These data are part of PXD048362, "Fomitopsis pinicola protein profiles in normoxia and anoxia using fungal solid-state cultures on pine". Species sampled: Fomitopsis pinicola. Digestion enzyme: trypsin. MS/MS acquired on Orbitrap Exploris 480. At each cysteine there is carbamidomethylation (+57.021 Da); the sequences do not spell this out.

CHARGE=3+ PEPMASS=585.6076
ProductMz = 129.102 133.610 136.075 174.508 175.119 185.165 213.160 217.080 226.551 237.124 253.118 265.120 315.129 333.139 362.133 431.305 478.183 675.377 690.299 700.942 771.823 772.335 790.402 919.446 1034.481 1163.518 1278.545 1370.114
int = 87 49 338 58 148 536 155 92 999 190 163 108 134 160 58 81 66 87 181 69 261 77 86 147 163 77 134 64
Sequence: VIYTDEDEDEDKKR
Confidence: 99%
PTMs: none
Bonds covered: 10 of 13
Fragment matches: y1 = 175.119, y3 = 431.305, y5 = 675.377, y6 = 790.402, y7 = 919.446, y8 = 1034.481, y9 = 1163.518, y10 = 1278.545, y11 2+ = 690.299, y12 2+ = 771.823, b2 = 213.160, a2 = 185.165, int(TD) = 217.080, int(YT-CO) = 237.124, int(YT) = 265.120, Y immonium = 136.075